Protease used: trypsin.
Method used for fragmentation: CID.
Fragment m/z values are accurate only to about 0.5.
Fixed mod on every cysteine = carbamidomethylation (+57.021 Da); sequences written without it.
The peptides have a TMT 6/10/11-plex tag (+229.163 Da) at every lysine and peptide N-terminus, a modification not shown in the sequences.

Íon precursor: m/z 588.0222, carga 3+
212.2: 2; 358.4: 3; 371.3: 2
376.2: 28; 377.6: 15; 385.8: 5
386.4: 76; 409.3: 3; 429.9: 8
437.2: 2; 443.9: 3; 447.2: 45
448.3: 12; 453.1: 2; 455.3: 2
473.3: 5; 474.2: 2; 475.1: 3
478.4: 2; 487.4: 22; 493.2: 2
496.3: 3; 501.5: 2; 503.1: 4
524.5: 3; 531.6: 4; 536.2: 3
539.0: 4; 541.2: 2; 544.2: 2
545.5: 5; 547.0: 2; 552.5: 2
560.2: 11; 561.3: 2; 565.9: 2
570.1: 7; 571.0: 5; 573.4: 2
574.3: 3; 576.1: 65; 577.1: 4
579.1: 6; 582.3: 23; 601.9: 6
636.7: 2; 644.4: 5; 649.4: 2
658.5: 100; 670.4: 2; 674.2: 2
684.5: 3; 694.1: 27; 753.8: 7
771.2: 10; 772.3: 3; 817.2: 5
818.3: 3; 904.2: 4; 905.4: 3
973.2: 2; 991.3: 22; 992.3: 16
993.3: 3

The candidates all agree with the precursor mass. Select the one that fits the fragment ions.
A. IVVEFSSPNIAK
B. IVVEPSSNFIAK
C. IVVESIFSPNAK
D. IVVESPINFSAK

Select A (IVVEFSSPNIAK). b and y ions matched to peaks: 14 for A, 7 for B, 8 for C and 7 for D.

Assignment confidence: 0.99
Fragment assignments: y1 376.2, y5^2+ 386.4, y6^2+ 429.9, y2 447.2, y2 isotope 448.3, y7^2+ 473.3, b7-H2O^2+ 487.4, b3 541.2, y3 560.2, y3 isotope 561.3, b10^2+ 658.5, b4 670.4, y4 674.2, b11^2+ 694.1, y5 771.2, y5 isotope 772.3, b5 817.2, b5 isotope 818.3, b6 904.2, b7 991.3, b7 isotope 992.3